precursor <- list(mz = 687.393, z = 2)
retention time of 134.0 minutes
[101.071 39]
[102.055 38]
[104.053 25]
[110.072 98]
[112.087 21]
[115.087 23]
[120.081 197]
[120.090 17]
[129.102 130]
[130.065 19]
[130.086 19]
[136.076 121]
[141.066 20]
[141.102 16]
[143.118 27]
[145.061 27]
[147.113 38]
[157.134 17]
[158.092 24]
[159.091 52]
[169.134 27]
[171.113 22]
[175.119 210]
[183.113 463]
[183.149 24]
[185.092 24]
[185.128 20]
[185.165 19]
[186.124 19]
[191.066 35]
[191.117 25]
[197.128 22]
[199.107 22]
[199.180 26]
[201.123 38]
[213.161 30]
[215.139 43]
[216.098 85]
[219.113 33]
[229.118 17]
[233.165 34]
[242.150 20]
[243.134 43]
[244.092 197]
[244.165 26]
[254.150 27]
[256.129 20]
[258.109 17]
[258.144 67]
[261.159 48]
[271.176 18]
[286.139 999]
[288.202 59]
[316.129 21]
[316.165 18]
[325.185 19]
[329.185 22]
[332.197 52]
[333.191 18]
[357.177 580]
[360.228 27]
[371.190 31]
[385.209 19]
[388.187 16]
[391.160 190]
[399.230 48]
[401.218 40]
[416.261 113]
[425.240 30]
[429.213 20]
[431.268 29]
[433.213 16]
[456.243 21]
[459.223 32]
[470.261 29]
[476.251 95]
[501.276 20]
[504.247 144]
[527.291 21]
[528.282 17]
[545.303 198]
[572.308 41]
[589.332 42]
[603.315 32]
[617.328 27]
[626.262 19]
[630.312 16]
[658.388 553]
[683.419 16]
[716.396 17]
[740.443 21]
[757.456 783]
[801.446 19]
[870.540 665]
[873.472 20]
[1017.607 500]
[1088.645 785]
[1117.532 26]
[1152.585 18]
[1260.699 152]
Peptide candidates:
#1 LD(cam)AFLVLEQLR | 0.55
#2 (cam)-LDAFLVLEQLR | 0.35
The fragments leave the site open.
Fragment matches (top candidate):
mz,ion
101.071,Imm-Q
102.055,Imm-E
112.087,Imm-R-NH3
120.081,Imm-F
158.092,y(1)-NH3
175.119,y(1)
185.165,int(LV-CO)
191.117,int(AF-CO)
213.161,int(LV)
215.139,int(LE-CO)
216.098,int(D(cam)A-CO)
219.113,int(AF)
233.165,int(FL-CO)
242.150,int(QL)
243.134,int(LE)
244.092,int(D(cam)A)
258.109,int(EQ)
258.144,a(2)
261.159,int(FL)
271.176,y(2)-NH3
286.139,b(2)
288.202,y(2)
329.185,a(3)
332.197,int(AFL)
357.177,b(3)
360.228,int(FLV)
371.190,int(LEQ)
391.160,int(D(cam)AF)
416.261,y(3)
431.268,int(AFLV)
470.261,int(VLEQ)
476.251,a(4)
504.247,b(4)
527.291,y(4)-H2O
528.282,y(4)-NH3
545.303,y(4)
589.332,a(5)
617.328,b(5)
658.388,y(5)
716.396,b(6)
757.456,y(6)
870.540,y(7)
1017.607,y(8)
1088.645,y(9)
1260.699,y(10)

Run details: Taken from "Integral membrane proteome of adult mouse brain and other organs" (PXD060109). The sample is from Mus musculus. Protease for the digest: trypsin.